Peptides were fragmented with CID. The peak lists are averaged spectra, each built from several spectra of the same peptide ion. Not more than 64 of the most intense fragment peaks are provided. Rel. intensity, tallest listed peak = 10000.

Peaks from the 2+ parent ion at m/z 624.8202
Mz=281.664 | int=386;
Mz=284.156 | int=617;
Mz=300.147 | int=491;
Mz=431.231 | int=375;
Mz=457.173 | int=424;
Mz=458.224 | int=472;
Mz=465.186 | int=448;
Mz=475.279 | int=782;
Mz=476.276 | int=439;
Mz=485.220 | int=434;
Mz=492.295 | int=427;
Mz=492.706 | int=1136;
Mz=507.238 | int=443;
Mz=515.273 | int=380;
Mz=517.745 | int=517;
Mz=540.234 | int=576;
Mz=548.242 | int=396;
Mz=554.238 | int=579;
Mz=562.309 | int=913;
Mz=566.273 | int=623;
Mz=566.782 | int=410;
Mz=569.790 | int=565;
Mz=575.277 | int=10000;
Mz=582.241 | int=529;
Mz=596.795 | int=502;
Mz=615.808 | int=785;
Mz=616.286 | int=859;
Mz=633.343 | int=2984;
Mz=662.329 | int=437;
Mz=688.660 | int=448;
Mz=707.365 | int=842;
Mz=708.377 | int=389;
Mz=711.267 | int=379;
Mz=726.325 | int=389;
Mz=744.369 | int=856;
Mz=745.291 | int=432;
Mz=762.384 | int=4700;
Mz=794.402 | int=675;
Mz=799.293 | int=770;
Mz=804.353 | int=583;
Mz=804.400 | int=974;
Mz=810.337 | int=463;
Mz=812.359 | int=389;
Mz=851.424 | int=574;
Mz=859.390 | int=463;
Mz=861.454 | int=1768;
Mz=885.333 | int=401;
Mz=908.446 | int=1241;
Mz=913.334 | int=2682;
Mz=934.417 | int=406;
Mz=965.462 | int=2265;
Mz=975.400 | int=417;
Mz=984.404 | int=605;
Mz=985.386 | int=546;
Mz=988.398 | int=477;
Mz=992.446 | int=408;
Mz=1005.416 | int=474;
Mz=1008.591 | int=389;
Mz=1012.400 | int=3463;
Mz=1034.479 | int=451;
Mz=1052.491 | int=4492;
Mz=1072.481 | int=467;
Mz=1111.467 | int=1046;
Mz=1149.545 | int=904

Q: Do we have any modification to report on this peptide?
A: Nope.

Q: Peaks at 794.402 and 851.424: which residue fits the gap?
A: Here the gap is 57.022, a match for glycine (G) with its residue mass of 57.021.

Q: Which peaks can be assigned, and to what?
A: 707.365 y6, 794.402 y7, 851.424 y8, 908.446 y9, 965.462 y10, 1052.491 y11, 1149.545 y12, 575.277 y12^2, 284.156 b3, 1034.479 y11-H2O, 517.745 y11-H2O^2, 566.273 y12-H2O^2, 615.808 p-H2O^2, 566.782 y12-H2O^2 13C, 708.377 y6 13C

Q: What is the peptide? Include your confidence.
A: VPSGGGSSQGLFR [99%]

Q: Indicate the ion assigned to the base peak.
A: At m/z 575.277: y12^2, corresponding to the last 12 residues (PSGGGSSQGLFR), charge 2+.

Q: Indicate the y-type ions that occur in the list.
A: y6, y7, y8, y9, y10, y11 and y12.

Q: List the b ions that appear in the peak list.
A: b3.